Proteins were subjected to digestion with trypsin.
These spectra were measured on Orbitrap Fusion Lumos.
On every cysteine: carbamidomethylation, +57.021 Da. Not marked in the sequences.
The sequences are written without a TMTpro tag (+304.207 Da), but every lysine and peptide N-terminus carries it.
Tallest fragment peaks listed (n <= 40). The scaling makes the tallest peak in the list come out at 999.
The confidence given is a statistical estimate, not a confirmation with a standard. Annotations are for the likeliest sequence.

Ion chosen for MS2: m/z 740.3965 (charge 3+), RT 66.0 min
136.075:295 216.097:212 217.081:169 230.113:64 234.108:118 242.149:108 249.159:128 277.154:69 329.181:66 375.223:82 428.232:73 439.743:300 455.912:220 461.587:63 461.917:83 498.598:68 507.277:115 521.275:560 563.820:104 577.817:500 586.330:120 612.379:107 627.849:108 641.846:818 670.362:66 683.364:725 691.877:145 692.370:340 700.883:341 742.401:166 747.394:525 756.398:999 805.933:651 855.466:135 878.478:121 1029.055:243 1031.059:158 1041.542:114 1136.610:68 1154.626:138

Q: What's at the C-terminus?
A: Residue: serine (S).

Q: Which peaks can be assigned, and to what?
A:
234.108 y2
612.379 b3
375.223 b4^2
878.478 b5
439.743 b5^2
1041.542 b6
521.275 b6^2
1154.626 b7
577.817 b7^2
641.846 b8^2
692.370 b9^2
756.398 b10^2
805.933 b11^2
855.466 b12^2
216.097 y2-18
217.081 y2-17
329.181 y3-18
1136.610 b7-18
683.364 b9-18^2
747.394 b10-18^2
230.113 internal QT
242.149 internal LQ
249.159 internal YL-28
277.154 internal YL
136.075 imm. Y

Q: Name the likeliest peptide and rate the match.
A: HGLHEYLQTQVVYLQS (confidence 99%)

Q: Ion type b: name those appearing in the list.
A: b3, b4, b5, b6, b7, b8, b9, b10, b11 and b12.

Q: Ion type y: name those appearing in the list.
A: y2.

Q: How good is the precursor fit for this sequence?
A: That is an error of -1.4 ppm, since the calculated m/z is 740.3975.